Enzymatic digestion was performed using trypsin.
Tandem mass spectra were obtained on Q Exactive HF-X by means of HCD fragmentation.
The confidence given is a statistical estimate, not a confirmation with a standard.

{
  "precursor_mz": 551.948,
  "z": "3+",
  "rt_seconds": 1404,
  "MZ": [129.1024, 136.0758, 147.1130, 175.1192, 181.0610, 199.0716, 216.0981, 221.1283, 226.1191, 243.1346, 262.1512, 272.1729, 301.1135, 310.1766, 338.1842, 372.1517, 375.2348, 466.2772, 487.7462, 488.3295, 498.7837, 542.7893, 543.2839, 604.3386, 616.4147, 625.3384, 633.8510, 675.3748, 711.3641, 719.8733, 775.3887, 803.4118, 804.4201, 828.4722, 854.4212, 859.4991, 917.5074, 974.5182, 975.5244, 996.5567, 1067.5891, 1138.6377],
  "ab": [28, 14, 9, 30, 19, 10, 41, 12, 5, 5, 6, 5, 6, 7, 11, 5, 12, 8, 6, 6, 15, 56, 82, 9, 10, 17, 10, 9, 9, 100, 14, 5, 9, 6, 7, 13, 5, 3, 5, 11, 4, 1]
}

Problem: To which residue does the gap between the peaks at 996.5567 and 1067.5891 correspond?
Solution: The distance between the peaks is 71.0324, which fits the residue mass of alanine (A), 71.0371.

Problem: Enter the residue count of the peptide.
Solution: 15 residues.

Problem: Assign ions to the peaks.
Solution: 175.12 = y1 +R; 262.15 = y2 +S; 375.23 = y3 +L; 616.41 = y5 +KI; 859.50 = y7 +QD; 996.56 = y8 +H; 498.78 = y8²⁺; 1067.59 = y9 +A; 1138.64 = y10 +A; 633.85 = y11²⁺ +Q; 719.87 = y13²⁺ +GD; 216.10 = b2 +SQ; 625.34 = y11-NH3²⁺; 711.36 = y13-NH3²⁺; 775.39 = y14-NH3²⁺; 199.07 = b2-NH3; 301.11 = int QGD; 372.15 = int GDQA

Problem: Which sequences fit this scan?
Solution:
#1 SQGDQAAHQDKILSR, probability 0.99

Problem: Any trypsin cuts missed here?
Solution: Uncut after K11; total 1.

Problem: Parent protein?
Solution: NHS-like protein 1 (Nhsl1, Q8CAF4), residues 641 to 655.